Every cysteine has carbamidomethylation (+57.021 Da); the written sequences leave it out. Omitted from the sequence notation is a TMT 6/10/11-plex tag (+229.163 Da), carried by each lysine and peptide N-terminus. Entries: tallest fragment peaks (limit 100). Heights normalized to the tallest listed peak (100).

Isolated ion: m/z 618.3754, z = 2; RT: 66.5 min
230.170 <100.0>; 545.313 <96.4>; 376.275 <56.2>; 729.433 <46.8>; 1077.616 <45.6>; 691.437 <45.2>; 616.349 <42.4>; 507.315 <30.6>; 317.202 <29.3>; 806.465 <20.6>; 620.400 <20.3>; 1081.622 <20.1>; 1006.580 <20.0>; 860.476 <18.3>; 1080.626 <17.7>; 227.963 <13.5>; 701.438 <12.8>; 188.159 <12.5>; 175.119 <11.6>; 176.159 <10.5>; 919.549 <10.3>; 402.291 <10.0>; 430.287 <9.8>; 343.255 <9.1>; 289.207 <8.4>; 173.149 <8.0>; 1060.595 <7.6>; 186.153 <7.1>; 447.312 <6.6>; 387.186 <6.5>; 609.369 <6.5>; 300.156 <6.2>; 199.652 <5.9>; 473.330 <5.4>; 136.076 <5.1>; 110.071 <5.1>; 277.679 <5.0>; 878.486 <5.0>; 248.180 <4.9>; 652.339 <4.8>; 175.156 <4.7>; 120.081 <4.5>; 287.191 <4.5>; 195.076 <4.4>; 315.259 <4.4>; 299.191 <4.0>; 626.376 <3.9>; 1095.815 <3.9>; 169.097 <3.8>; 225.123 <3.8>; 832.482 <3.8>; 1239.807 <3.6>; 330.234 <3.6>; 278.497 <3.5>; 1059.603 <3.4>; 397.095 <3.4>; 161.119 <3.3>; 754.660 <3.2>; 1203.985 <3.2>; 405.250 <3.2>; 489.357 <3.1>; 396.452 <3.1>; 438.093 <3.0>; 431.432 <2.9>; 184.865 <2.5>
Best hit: SLDALMK (very high)
Mass error: +0.1 ppm | Cleavages seen: 6 of 6 | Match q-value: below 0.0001 | Protein's organism: Drosophila melanogaster | Residues the ladder does not order: none
Ions assigned: 230.170 is cleaved tag; 545.313 is b3; 376.275 is y1; 729.433 is b5; 691.437 is y4; 616.349 is b4; 507.315 is y2; 317.202 is b1; 806.465 is y5; 620.400 is y3; 860.476 is b6; 701.438 is a5; 919.549 is y6; 402.291 is a2; 430.287 is b2; 289.207 is a1; 609.369 is p-H2O^2; 300.156 is int LDA; 832.482 is a6

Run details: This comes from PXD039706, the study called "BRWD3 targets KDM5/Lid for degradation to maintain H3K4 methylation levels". The sample was sourced from Drosophila melanogaster. Sample details: material: embryos; time: 18-24 h after egg laying; extract: anti-HA immunoprecipitation; mixed conditions: BRWD3-HA IP and Oregon-R control IP, 3 replicates each. The proteins had been digested by trypsin. Fragmentation by HCD; spectra measured on Orbitrap Fusion.